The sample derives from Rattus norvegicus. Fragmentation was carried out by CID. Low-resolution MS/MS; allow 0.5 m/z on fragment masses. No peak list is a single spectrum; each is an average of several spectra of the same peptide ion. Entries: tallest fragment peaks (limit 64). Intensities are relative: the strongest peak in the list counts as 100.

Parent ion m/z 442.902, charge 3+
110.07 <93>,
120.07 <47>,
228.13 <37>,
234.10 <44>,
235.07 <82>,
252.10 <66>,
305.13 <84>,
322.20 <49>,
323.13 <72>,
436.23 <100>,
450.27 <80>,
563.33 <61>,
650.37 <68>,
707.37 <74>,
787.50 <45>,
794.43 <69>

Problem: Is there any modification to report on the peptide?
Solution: No reportable modification.

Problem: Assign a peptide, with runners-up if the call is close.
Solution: HNALPSGSLQFR - confident, 99%

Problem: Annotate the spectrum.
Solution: 110.07 imm. H | 120.07 imm. F | 234.10 b2-H2O | 235.07 b2-NH3 | 252.10 b2 | 305.13 b3-H2O or y2-NH3 | 322.20 y2 | 323.13 b3 | 436.23 b4 | 450.27 y3 | 563.33 y4 | 650.37 y5 | 707.37 y6 | 794.43 y7

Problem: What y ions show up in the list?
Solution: y2, y3, y4, y5, y6 and y7.

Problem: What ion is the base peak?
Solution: m/z 436.23 is identified as b4, representing the first 4 residues (HNAL), charge 1+.

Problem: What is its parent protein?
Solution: Protein turtle homolog B (Igsf9b, D3ZB51), residues 465 to 476.

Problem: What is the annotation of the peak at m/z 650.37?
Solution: You are looking at y5 at m/z 650.37, which corresponds to the last 5 residues (SLQFR), charge 1+.